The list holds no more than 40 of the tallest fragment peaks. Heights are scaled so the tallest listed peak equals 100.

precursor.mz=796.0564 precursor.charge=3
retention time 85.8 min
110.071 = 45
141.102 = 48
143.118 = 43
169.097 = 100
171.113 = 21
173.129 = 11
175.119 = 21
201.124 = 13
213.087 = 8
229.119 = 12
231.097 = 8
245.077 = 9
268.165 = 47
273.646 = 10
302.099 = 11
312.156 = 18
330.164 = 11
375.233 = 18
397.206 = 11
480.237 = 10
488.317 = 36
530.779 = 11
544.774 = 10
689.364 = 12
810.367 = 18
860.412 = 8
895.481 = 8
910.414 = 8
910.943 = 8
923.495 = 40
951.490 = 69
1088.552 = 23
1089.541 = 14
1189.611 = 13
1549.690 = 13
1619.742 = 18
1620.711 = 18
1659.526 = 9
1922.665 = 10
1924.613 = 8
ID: VAPAVETVADDETHGSTW[+31.9898]ISLR
Conf.: tentative
Neutral mass: 2385.147 Da
Explained peaks:
110.071 = 45 imm(H)
141.102 = 48 internal AP-CO
143.118 = 43 a2
169.097 = 100 internal AP
171.113 = 21 b2
173.129 = 11 internal TV-CO
175.119 = 21 y1
201.124 = 13 internal TV
213.087 = 8 internal ET-H2O
229.119 = 12 internal VE
231.097 = 8 internal ET
245.077 = 9 internal DE
268.165 = 47 b3
273.646 = 10 n/a
302.099 = 11 internal ADD
312.156 = 18 internal VET-H2O
330.164 = 11 internal VET
375.233 = 18 y3
397.206 = 11 internal PAVE
480.237 = 10 n/a
488.317 = 36 y4
530.779 = 11 n/a
544.774 = 10 y9^2+
689.364 = 12 y5-NH3
810.367 = 18 y14^2+
860.412 = 8 n/a
895.481 = 8 n/a
910.414 = 8 y16^2+
910.943 = 8 n/a
923.495 = 40 n/a
951.490 = 69 y8
1088.552 = 23 y9
1089.541 = 14 n/a
1189.611 = 13 y10
1549.690 = 13 n/a
1619.742 = 18 y14
1620.711 = 18 n/a
1659.526 = 9 n/a
1922.665 = 10 n/a
1924.613 = 8 n/a

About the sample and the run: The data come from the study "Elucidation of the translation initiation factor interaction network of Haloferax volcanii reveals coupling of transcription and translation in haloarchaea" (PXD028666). Sample source (organism): Haloferax volcanii. The study maps the protein-protein interaction network of archaeal translation initiation factors and RNA polymerase subunits in Haloferax volcanii. N-terminally His6-tagged baits were overproduced in deletion or wild-type strains, affinity isolated under high salt, and co-isolated proteins identified by LC-MS/MS, with DHFR-overproducing and empty-vector strains as negative controls, in three biological replicates. Conditions of this sample: material: cytoplasmic extract, nickel affinity eluate; extract: His6-tag co-affinity isolation, tryptic digest. Digestion was done with trypsin. Measured on LTQ Orbitrap Velos (HCD).